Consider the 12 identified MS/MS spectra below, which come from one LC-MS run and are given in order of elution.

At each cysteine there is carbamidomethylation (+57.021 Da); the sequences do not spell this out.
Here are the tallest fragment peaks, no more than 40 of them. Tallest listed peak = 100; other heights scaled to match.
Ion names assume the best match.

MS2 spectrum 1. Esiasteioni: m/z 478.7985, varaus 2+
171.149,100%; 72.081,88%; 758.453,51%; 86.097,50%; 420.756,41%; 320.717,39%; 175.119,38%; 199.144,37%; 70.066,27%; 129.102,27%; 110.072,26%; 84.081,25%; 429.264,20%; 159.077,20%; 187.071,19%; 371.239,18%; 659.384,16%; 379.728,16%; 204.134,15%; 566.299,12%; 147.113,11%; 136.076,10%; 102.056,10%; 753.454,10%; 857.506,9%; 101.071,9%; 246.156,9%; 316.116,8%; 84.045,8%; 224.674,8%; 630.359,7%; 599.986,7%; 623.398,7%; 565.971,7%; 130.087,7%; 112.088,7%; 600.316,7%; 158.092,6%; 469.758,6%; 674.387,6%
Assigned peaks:
| m/z | ion |
|---|---|
| 171.149 | a2 |
| 72.081 | V immonium |
| 758.453 | y7 |
| 86.097 | L/I immonium |
| 199.144 | b2 |
| 129.102 | y1-H2O |
| 84.081 | K-NH3 immonium |
| 429.264 | y8^2 |
| 159.077 | int. GE-CO |
| 187.071 | int. GE |
| 659.384 | y6 |
| 379.728 | y7^2 |
| 204.134 | y2 |
| 147.113 | y1 |
| 102.056 | E immonium |
| 84.045 | E-H2O immonium |
| 130.087 | y1-NH3 |
| 112.088 | R-NH3 immonium |
Interpretation: VVVLRGEGK
Confidence in the match: firm
Could also be: none found
Modified residues: none
Precursor mass error: +1.0 ppm
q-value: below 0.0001
Taxon: Streptomyces peucetius
Observed mass: 955.582 Da

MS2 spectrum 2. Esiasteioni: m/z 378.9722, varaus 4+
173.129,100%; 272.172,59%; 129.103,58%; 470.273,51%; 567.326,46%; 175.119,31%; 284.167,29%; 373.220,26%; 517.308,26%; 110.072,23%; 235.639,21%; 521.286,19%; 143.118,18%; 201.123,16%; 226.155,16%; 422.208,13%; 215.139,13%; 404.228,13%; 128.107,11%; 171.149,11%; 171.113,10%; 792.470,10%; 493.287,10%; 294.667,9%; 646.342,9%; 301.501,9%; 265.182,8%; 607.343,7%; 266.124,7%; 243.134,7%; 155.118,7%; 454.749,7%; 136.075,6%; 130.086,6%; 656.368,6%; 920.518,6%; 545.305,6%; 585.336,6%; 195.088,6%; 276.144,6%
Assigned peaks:
| m/z | ion |
|---|---|
| 173.129 | a2 |
| 470.273 | y4 |
| 567.326 | y5 |
| 175.119 | y1 |
| 284.167 | y5^2 |
| 373.220 | y3 |
| 110.072 | H immonium |
| 235.639 | y4^2 |
| 201.123 | b2 |
| 226.155 | int. PK |
| 792.470 | y7 |
| 607.343 | y12^2 |
| 266.124 | int. HGA |
| 195.088 | int. HG |
Interpretation: TVVGVHGAPKPPPTR
Confidence in the match: firm
Could also be: none found
Modified residues: none
Precursor mass error: +1.6 ppm
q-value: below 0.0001
Taxon: Streptomyces peucetius
Observed mass: 1511.860 Da

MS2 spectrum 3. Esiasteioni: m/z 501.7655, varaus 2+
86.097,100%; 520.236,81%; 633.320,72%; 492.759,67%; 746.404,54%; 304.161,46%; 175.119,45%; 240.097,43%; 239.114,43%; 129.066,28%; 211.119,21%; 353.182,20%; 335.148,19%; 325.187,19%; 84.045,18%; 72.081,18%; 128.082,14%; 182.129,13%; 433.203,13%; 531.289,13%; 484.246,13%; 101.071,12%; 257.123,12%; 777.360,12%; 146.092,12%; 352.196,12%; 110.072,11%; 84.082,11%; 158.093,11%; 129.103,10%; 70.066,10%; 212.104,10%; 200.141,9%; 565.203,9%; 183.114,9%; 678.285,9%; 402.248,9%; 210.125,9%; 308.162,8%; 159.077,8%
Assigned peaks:
| m/z | ion |
|---|---|
| 86.097 | L/I immonium |
| 520.236 | y4 |
| 633.320 | y5 |
| 492.759 | parent-H2O^2 |
| 746.404 | y6 |
| 304.161 | y2 |
| 175.119 | y1 |
| 240.097 | b2-NH3 |
| 239.114 | b2-H2O |
| 353.182 | b3-NH3 |
| 84.045 | E-H2O immonium |
| 433.203 | y3 |
| 101.071 | a1 |
| 257.123 | b2 |
| 352.196 | b3-H2O |
| 158.093 | y1-NH3 |
| 308.162 | y5-H2O^2 |
Interpretation: QQILSEER
Confidence in the match: firm
Could also be: none found
Modified residues: none
Precursor mass error: +2.3 ppm
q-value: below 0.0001
Observed mass: 1001.516 Da

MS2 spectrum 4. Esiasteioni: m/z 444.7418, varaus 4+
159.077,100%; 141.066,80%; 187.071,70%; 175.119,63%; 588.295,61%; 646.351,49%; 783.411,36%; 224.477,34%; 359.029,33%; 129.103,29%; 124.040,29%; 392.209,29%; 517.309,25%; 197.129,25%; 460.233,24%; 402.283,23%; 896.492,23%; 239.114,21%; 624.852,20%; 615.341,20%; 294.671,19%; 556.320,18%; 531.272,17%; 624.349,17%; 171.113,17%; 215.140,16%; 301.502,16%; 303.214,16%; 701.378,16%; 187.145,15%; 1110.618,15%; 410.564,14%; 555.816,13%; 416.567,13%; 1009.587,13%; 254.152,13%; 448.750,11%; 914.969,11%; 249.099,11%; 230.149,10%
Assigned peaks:
| m/z | ion |
|---|---|
| 159.077 | a2 |
| 187.071 | b2 |
| 175.119 | y1 |
| 646.351 | y5 |
| 783.411 | y6 |
| 392.209 | y6^2 |
| 517.309 | y4 |
| 197.129 | int. IT-H2O |
| 402.283 | y3 |
| 896.492 | y7 |
| 239.114 | int. HT |
| 624.852 | y10^2 isotope |
| 615.341 | y10-H2O^2 |
| 556.320 | y9^2 isotope |
| 624.349 | y10^2 |
| 215.140 | int. IT |
| 303.214 | y2 |
| 187.145 | int. IT-CO |
| 1110.618 | y9 |
| 555.816 | y9^2 |
| 416.567 | y10^3 |
| 1009.587 | y8 |
| 448.750 | y7^2 |
Interpretation: GEITQHTLLHEDVKR
Confidence in the match: firm
Could also be: none found
Modified residues: none
Precursor mass error: +3.1 ppm
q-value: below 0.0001
Taxon: Streptomyces peucetius
Observed mass: 1774.938 Da

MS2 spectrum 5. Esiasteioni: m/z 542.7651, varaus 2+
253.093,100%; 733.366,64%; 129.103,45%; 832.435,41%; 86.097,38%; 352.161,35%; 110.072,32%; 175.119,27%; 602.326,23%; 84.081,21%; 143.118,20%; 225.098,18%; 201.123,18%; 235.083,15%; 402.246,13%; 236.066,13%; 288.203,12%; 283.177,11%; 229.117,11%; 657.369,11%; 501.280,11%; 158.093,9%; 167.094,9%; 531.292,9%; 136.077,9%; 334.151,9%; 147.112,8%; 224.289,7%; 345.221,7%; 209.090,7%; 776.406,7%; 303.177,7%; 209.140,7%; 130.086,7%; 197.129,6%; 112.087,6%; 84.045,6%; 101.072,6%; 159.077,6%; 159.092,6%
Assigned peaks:
| m/z | ion |
|---|---|
| 253.093 | b2 |
| 733.366 | y7 |
| 832.435 | y8 |
| 86.097 | L/I immonium |
| 352.161 | b3 |
| 110.072 | H immonium |
| 175.119 | y1 |
| 602.326 | y6 |
| 225.098 | a2 |
| 235.083 | b2-H2O |
| 402.246 | y4 |
| 158.093 | y1-NH3 |
| 531.292 | y5 |
| 334.151 | b3-H2O |
| 112.087 | R-NH3 immonium |
| 84.045 | E-H2O immonium |
Interpretation: DHVMAELGGR
Confidence in the match: firm
Could also be: none found
Modified residues: none
Precursor mass error: +2.3 ppm
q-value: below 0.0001
Taxon: Streptomyces peucetius
Observed mass: 1083.516 Da

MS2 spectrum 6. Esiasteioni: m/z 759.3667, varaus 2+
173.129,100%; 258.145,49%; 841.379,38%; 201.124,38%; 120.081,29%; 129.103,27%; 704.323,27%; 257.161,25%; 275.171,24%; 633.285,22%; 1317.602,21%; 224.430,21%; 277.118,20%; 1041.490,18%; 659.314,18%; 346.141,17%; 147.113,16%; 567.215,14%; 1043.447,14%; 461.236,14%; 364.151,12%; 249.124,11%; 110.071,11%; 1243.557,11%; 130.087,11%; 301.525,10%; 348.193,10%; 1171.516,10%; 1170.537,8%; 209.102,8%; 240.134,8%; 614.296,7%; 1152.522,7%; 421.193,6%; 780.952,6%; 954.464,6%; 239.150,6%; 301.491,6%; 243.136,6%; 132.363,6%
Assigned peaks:
| m/z | ion |
|---|---|
| 173.129 | a2 |
| 258.145 | y2-NH3 |
| 841.379 | y8 |
| 201.124 | b2 |
| 120.081 | F immonium |
| 129.103 | y1-H2O |
| 704.323 | y7 |
| 257.161 | y2-H2O |
| 275.171 | y2 |
| 633.285 | y6 |
| 1317.602 | y12 |
| 277.118 | int. FE |
| 1041.490 | y10 |
| 659.314 | y12^2 |
| 346.141 | int. FES-H2O |
| 147.113 | y1 |
| 461.236 | y4 |
| 364.151 | int. FES |
| 249.124 | int. FE-CO |
| 110.071 | H immonium |
| 1243.557 | b12 |
| 130.087 | y1-NH3 |
| 348.193 | b3 |
| 1170.537 | y11 |
| 209.102 | int. HA |
| 1152.522 | y11-H2O |
| 421.193 | y8^2 |
| 954.464 | y9 |
Interpretation: TVFESIHAGDADQK
Confidence in the match: firm
Could also be: none found
Modified residues: none
Precursor mass error: +2.0 ppm
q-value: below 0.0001
Taxon: Streptomyces peucetius
Observed mass: 1516.719 Da

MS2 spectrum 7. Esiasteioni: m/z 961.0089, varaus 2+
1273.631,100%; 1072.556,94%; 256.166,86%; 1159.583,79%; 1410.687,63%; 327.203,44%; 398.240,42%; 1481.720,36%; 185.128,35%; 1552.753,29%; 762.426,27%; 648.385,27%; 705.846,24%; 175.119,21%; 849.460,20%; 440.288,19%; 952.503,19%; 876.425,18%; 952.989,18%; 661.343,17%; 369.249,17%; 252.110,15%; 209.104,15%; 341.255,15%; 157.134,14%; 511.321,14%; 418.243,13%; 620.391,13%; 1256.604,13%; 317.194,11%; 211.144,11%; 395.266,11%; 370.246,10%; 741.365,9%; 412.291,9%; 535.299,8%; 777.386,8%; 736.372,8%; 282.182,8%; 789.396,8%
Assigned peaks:
| m/z | ion |
|---|---|
| 1273.631 | y12 |
| 1072.556 | y10 |
| 256.166 | b3 |
| 1159.583 | y11 |
| 1410.687 | y13 |
| 327.203 | int. AALA |
| 1481.720 | y14 |
| 185.128 | b2 |
| 1552.753 | y15 |
| 762.426 | b8 |
| 648.385 | b7 |
| 705.846 | y13^2 |
| 175.119 | y1 |
| 849.460 | b9 |
| 440.288 | b5 |
| 952.503 | parent-NH3^2 |
| 876.425 | y8 |
| 661.343 | y6 |
| 369.249 | b4 |
| 252.110 | int. HN |
| 209.104 | int. AH |
| 341.255 | a4 |
| 157.134 | a2 |
| 511.321 | b6 |
| 418.243 | y4 |
| 620.391 | a7 |
| 1256.604 | y12-NH3 |
| 317.194 | y3 |
| 741.365 | y14^2 |
| 412.291 | a5 |
| 789.396 | y7 |
Interpretation: IAALAAHNSPVSQGWTAAR
Confidence in the match: firm
Could also be: none found
Modified residues: none
Precursor mass error: +3.5 ppm
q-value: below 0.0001
Observed mass: 1920.003 Da

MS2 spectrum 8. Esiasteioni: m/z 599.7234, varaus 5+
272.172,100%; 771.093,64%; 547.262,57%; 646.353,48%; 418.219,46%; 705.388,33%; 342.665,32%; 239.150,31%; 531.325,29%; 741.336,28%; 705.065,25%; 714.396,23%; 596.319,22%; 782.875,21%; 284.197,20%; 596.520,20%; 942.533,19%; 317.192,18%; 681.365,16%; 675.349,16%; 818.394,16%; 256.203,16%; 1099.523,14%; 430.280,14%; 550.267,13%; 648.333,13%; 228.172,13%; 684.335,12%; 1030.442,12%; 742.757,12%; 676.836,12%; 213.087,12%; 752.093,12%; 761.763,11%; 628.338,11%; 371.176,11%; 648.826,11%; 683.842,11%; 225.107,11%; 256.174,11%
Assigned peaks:
| m/z | ion |
|---|---|
| 771.093 | b22^3 |
| 547.262 | y4 |
| 418.219 | y3 |
| 342.665 | y5^2 |
| 239.150 | b2-NH3 |
| 741.336 | y6 |
| 714.396 | b20^3 |
| 596.319 | parent-NH3^5 |
| 596.520 | parent-NH3^5 isotope |
| 681.365 | b19^3 |
| 684.335 | y5 |
| 752.093 | b21^3 |
| 371.176 | y6^2 |
| 256.174 | b2 |
Interpretation: VRPTTSAAFVRPAPRPSYSVLGHEGWR
Confidence in the match: good
Could also be: none found
Modified residues: none
Precursor mass error: +2.3 ppm
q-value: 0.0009
Taxon: Streptomyces peucetius
Observed mass: 2993.581 Da

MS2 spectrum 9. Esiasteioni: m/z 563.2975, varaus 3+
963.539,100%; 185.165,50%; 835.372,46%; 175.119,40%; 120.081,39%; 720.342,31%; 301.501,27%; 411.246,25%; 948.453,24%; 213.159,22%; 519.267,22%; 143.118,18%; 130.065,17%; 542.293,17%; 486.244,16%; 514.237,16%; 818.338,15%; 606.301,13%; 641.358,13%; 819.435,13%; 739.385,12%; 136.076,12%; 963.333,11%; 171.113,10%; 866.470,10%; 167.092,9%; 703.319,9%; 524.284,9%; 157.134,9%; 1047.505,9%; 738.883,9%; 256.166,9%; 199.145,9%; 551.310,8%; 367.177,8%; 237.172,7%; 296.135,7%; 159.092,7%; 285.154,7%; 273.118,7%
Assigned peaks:
| m/z | ion |
|---|---|
| 835.372 | y7 |
| 175.119 | y1 |
| 720.342 | y6 |
| 948.453 | y8 |
| 519.267 | y4 |
| 143.118 | a2 |
| 542.293 | b6 |
| 818.338 | y7-NH3 |
| 606.301 | y5 |
| 641.358 | b7 |
| 171.113 | b2 |
| 703.319 | y6-NH3 |
| 524.284 | b6-H2O |
| 256.166 | int. GVV |
| 159.092 | W immonium |
| 285.154 | int. QGV |
| 273.118 | int. SQG |
Interpretation: VASQGVVVIDNSSAWR
Confidence in the match: firm
Could also be: none found
Modified residues: none
Precursor mass error: +1.0 ppm
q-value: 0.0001
Taxon: Streptomyces peucetius
Observed mass: 1686.871 Da

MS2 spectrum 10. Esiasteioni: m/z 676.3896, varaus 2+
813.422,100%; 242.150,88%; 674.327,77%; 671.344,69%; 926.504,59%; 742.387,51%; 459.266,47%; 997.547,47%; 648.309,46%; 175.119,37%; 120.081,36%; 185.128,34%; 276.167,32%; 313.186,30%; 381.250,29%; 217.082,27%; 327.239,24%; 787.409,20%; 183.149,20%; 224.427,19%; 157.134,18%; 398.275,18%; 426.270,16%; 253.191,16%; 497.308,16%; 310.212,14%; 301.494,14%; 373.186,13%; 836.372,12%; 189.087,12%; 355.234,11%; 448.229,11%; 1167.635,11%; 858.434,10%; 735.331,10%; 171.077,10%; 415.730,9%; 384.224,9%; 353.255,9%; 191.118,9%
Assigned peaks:
| m/z | ion |
|---|---|
| 813.422 | y9 |
| 242.150 | b3 |
| 671.344 | y7 |
| 926.504 | y10 |
| 742.387 | y8 |
| 459.266 | y5 |
| 997.547 | y11 |
| 175.119 | y1 |
| 185.128 | b2 |
| 313.186 | int. AGLA |
| 327.239 | a4 |
| 157.134 | a2 |
| 398.275 | a5 |
| 426.270 | b5 |
| 355.234 | b4 |
| 1167.635 | y13 |
Interpretation: LAGLALAAPDAAAAR
Confidence in the match: firm
Could also be: none found
Modified residues: none
Precursor mass error: +2.0 ppm
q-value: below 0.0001
Taxon: Streptomyces peucetius
Observed mass: 1350.765 Da

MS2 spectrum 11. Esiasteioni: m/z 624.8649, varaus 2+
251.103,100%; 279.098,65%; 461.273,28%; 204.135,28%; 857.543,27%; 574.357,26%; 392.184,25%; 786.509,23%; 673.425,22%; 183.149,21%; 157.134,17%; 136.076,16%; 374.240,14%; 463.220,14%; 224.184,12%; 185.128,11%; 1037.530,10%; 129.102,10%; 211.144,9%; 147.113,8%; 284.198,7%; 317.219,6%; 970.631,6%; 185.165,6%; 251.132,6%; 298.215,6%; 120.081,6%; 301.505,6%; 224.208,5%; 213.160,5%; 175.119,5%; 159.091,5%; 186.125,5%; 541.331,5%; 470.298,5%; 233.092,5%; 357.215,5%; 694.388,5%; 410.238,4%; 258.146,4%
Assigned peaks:
| m/z | ion |
|---|---|
| 251.103 | a2 |
| 279.098 | b2 |
| 461.273 | y5 |
| 204.135 | y2 |
| 857.543 | y9 |
| 574.357 | y6 |
| 392.184 | b3 |
| 786.509 | y8 |
| 673.425 | y7 |
| 157.134 | int. LA-CO |
| 136.076 | Y immonium |
| 374.240 | y4 |
| 463.220 | b4 |
| 185.128 | int. LA |
| 129.102 | y1-H2O |
| 147.113 | y1 |
| 284.198 | int. ALV |
| 317.219 | y3 |
| 970.631 | y10 |
| 185.165 | int. LV-CO |
| 298.215 | int. LAL |
| 213.160 | int. LV |
| 186.125 | y2-H2O |
| 357.215 | y4-NH3 |
| 258.146 | int. LSG |
Interpretation: DYLALVLSGIGK
Confidence in the match: firm
Could also be: none found
Modified residues: none
Precursor mass error: +2.2 ppm
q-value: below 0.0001
Taxon: Streptomyces peucetius
Observed mass: 1247.715 Da

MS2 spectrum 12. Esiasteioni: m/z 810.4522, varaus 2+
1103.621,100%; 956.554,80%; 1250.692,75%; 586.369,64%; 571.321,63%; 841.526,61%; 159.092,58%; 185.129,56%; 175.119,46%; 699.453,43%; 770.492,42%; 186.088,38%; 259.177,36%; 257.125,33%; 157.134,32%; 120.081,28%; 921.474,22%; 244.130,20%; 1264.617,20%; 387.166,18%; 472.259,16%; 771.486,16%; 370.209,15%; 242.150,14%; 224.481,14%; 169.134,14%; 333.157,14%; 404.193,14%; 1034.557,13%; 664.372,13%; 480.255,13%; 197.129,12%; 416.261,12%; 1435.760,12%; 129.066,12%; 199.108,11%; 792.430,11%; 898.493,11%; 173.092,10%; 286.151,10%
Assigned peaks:
| m/z | ion |
|---|---|
| 1103.621 | y10 |
| 956.554 | y9 |
| 1250.692 | y11 |
| 586.369 | y5 |
| 841.526 | y8 |
| 185.129 | b2 |
| 175.119 | y1 |
| 699.453 | y6 |
| 770.492 | y7 |
| 186.088 | int. GQ |
| 257.125 | int. AGQ |
| 157.134 | a2 |
| 120.081 | F immonium |
| 370.209 | b4 |
| 242.150 | b3 |
| 333.157 | int. GQF |
| 404.193 | int. AGQF |
| 416.261 | y3 |
| 1435.760 | y13 |
| 129.066 | int. AG |
| 286.151 | y2-NH3 |
Interpretation: LAGQFFDAAIGLLQR
Confidence in the match: firm
Could also be: none found
Modified residues: none
Precursor mass error: +4.1 ppm
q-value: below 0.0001
Taxon: Streptomyces peucetius
Observed mass: 1618.890 Da

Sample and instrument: Organism: Streptomyces peucetius subsp. caesius. Proteins were digested with trypsin. The measurements used Q Exactive HF as the mass spectrometer and HCD for fragmentation.